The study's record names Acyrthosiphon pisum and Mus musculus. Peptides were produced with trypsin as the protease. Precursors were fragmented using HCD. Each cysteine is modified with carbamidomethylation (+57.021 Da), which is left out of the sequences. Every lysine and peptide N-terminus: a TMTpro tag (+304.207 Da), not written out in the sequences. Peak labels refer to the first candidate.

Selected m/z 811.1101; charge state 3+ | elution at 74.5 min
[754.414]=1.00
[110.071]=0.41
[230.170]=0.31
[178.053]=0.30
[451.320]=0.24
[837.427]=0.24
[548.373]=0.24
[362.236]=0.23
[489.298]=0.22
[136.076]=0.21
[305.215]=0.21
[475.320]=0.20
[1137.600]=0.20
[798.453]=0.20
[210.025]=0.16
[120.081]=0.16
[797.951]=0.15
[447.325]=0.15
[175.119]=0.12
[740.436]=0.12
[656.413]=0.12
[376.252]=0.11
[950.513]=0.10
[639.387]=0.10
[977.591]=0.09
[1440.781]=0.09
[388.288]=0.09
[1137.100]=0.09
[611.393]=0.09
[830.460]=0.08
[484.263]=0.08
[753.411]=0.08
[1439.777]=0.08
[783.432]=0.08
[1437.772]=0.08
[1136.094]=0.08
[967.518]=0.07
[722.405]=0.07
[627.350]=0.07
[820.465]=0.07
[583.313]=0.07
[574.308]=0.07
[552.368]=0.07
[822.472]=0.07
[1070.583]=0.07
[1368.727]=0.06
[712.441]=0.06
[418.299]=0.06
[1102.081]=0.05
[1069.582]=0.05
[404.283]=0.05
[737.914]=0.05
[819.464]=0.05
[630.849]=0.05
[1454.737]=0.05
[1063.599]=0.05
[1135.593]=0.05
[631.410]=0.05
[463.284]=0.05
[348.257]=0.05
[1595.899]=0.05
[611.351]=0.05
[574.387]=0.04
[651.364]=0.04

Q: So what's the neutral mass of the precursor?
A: (m/z − 1.00728) × 3 = 2430.308 Da.

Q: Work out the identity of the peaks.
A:
y1 +K: 451.320
y2 +P: 548.373
y5 +CRI: 977.591
y5²⁺: 489.298
y8 +FED: 1368.727
y10²⁺ +LI: 797.951
b1 +A: 376.252
b2 +S: 463.284
b4 +ST: 651.364
b5 +A: 722.405
b6 +N[Deamidated]: 837.427
b7 +L: 950.513
b8 +I: 1063.599
b11 +FED: 1454.737
a1: 348.257
Imm-F: 120.081
cleaved tag: 305.215
y10²⁺ iso1: 798.453

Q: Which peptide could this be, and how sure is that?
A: {"ASSTAN[Deamidated]LIFEDCRIPK": "near certain, 99%"}

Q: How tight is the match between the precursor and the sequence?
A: The m/z calculates to 811.1097, so the error is +0.4 ppm.

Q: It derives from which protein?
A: Short-chain specific acyl-CoA dehydrogenase, mitochondrial (Acads, Q07417, Mus musculus), residues 235 to 250.